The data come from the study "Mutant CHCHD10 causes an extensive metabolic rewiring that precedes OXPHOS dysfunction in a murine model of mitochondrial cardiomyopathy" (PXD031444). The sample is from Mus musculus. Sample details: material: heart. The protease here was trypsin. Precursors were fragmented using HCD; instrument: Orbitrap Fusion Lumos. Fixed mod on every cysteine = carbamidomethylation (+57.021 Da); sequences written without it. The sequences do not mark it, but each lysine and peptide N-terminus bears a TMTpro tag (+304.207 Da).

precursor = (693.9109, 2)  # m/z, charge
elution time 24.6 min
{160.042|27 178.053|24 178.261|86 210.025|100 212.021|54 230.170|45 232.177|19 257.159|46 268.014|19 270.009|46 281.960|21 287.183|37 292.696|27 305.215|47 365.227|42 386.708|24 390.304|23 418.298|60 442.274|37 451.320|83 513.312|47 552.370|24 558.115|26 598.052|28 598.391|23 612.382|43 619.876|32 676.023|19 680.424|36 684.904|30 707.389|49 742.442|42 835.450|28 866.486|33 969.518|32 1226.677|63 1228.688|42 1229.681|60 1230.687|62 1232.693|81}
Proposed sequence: LSSDQTK
Assignment confidence: very high, 99%
Modified residues: only the fixed ones; Matched intensity: 25%; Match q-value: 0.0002; Observed mass: 1385.807 Da; Order not fixed by the main ion series: S2-D4
Annotated peaks: 305.215 [cleaved tag]; 390.304 [a1]; 418.298 [b1]; 451.320 [y1]; 552.370 [y2]; 680.424 [y3]; 684.904 [parent-18^2+]; 707.389 [b4]; 835.450 [b5]; 969.518 [y6]